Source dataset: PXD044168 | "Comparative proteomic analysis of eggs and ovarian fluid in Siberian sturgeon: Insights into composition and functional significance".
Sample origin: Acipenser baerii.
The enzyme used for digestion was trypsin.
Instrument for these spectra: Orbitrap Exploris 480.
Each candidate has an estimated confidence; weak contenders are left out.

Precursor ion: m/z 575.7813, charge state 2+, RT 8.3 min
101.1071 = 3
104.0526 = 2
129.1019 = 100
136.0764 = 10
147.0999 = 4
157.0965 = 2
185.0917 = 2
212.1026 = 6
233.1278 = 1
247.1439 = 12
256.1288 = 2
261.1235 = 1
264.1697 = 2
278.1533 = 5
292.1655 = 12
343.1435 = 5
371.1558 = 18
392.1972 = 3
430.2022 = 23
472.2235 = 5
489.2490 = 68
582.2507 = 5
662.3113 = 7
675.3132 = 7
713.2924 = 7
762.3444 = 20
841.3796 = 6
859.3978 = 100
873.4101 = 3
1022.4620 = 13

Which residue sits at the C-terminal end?
K, that is, lysine.

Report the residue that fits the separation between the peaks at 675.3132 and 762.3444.
With a residue mass of 87.0320, serine (S) matches the gap of 87.0312.

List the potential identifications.
#1 KYPSADPNMK | 0.99

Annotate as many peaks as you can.
y2 278.1533 | y3 392.1972 | y4 489.2490 | y6 675.3132 | y7 762.3444 | y8 859.3978 | y8^2 430.2022 | y9 1022.4620 | b2 292.1655 | b6 662.3113 | b8 873.4101 | y1-H2O 129.1019 | y2-NH3 261.1235 | y4-NH3 472.2235 | y8-H2O 841.3796 | a1 101.1071 | a2 264.1697 | internal PS-CO 157.0965 | internal PS 185.0917 | internal PN 212.1026 | internal PSA 256.1288 | internal PNM 343.1435 | internal PSAD 371.1558 | internal PSADPN 582.2507 | M immonium 104.0526 | Y immonium 136.0764

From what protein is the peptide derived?
Riboflavin-binding protein (EOD39_6536, A0A444U9V3, Acipenser ruthenus), residues 30 to 39; number of other genes with the same peptide: 3.